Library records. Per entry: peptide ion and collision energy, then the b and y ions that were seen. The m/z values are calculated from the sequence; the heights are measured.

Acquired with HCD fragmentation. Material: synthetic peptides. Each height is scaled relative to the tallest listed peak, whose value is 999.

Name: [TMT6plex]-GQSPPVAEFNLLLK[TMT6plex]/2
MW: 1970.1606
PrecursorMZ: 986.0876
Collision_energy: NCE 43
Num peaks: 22
287.192 519 b1
376.276 929 y1
415.250 999 b2
489.360 539 y2
502.282 939 b3
599.335 90 b4
602.444 320 y3
696.388 30 b5
715.528 100 y4
735.450 30 y11++
795.456 230 b6
829.571 90 y5
866.493 180 b7
976.639 70 y6
995.536 180 b8
1105.682 40 y7
1142.604 50 b9
1176.719 30 y8
1256.647 90 b10
1369.731 20 b11
1372.840 20 y10
1469.893 20 y11

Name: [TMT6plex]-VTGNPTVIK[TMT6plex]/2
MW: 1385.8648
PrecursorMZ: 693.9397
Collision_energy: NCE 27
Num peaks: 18
329.239 949 b1
376.276 819 y1
393.768 30 y5++
430.286 350 b2
487.308 170 b3
489.360 490 y2
529.824 30 y8++
588.428 100 y3
601.351 999 b4
689.476 100 y4
698.403 30 b5
786.529 769 y5
799.451 90 b6
898.520 240 b7
900.572 90 y6
957.593 130 y7
1011.604 240 b8
1058.641 410 y8

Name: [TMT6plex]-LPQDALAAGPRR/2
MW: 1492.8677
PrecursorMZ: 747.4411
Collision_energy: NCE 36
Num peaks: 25
175.119 779 y1
331.220 20 y2
343.254 999 b1
406.248 70 y8++
428.273 20 y3
440.307 20 b2
485.294 30 y4
527.791 10 y10++
556.331 30 y5
568.366 30 b3
576.318 390 y11++
627.369 30 y6
660.385 210 b11++
683.393 519 b4
740.453 30 y7
754.430 70 b5
811.490 350 y8
867.514 80 b6
926.517 50 y9
938.551 110 b7
1009.588 90 b8
1054.575 20 y10
1066.609 70 b9
1151.628 519 y11
1319.763 280 b11

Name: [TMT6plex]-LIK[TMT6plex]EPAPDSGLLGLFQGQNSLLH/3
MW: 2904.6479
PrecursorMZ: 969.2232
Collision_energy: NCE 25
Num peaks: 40
156.077 799 y1
269.161 400 y2
343.254 57 b1
382.245 57 y3
407.302 57 b3++
456.338 29 b2
469.277 86 y4
471.823 200 b4++
555.868 428 b6++
583.320 86 y5
661.908 685 b8++
663.862 29 y12++
705.424 86 b9++
733.935 86 b10++
768.400 228 y7
790.477 599 b11++
847.019 942 b12++
875.529 371 b13++
896.458 114 y8
898.471 114 y17++
932.071 856 b14++
942.639 57 b4
982.515 57 y19++
1005.606 542 b15++
1043.527 257 y9
1069.635 485 b16++
1098.146 114 b17++
1110.729 114 b6
1156.611 86 y10
1162.175 228 b18++
1213.632 342 y11
1219.196 143 b19++
1225.666 57 y21++
1262.712 228 b20++
1282.208 29 y22++
1319.254 400 b21++
1326.716 114 y12
1375.797 999 b22++
1583.854 143 y15
1795.934 57 y17

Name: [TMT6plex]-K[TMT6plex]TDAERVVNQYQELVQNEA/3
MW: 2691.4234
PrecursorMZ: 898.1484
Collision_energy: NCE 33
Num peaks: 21
219.098 11 y2
333.140 85 y3
402.255 128 b3++
461.199 74 y4
502.295 21 b5++
560.267 11 y5
580.345 53 b6++
587.428 43 b1
629.880 21 b7++
679.414 74 b8++
736.435 74 b9++
800.465 128 b10++
803.503 117 b3
881.996 149 b11++
946.026 223 b12++
1003.582 32 b5
1010.547 999 b13++
1067.089 765 b14++
1116.623 425 b15++
1180.652 138 b16++
1237.674 32 b17++

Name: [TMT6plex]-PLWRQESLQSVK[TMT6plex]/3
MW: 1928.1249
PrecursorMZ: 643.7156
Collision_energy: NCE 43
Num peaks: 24
376.276 999 y1
391.747 140 b4++
440.307 380 b2
455.777 20 b5++
475.344 230 y2
520.298 100 b6++
562.376 400 y3
563.814 100 b7++
620.356 50 b8++
626.386 170 b3
684.385 160 b9++
690.435 150 y4
727.901 90 b10++
745.420 40 y10++
782.487 30 b4
803.519 60 y5
890.551 70 y6
1019.593 30 y7
1039.589 20 b6
1126.621 20 b7
1147.652 20 y8
1239.705 20 b8
1367.763 20 b9
1553.864 40 b11

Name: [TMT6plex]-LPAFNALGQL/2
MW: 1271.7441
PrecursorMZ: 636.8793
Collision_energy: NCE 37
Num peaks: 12
132.102 60 y1
260.160 90 y2
317.182 60 y3
343.254 579 b1
430.266 20 y4
440.307 40 b2
511.344 999 b3
658.413 679 b4
772.456 789 b5
843.493 969 b6
956.577 160 b7
1013.598 120 b8

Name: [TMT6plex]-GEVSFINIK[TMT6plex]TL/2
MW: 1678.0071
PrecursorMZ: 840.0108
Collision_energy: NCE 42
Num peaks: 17
287.192 240 b1
416.234 999 b2
515.303 500 b3
590.407 400 y3
602.335 769 b4
703.492 150 y4
723.940 130 b9++
749.403 749 b5
774.464 20 b10++
817.534 310 y5
862.487 410 b6
930.619 80 y6
976.530 639 b7
1077.687 60 y7
1089.614 200 b8
1164.719 80 y8
1263.787 50 y9

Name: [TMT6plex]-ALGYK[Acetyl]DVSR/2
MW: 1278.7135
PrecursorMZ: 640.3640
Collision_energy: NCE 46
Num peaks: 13
175.119 999 y1
262.151 210 y2
301.207 859 b1
361.219 769 y3
414.291 290 b2
471.313 440 b3
476.246 60 y4
634.376 130 b4
646.352 30 y5
804.482 20 b5
809.415 10 y6
866.437 20 y7
919.509 60 b6

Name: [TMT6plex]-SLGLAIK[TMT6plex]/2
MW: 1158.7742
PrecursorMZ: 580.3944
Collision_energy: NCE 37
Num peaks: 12
317.202 749 b1
376.276 999 y1
430.286 490 b2
487.308 539 b3
489.360 519 y2
560.397 609 y3
600.392 709 b4
671.429 929 b5
673.481 220 y4
730.502 659 y5
784.513 490 b6
843.586 360 y6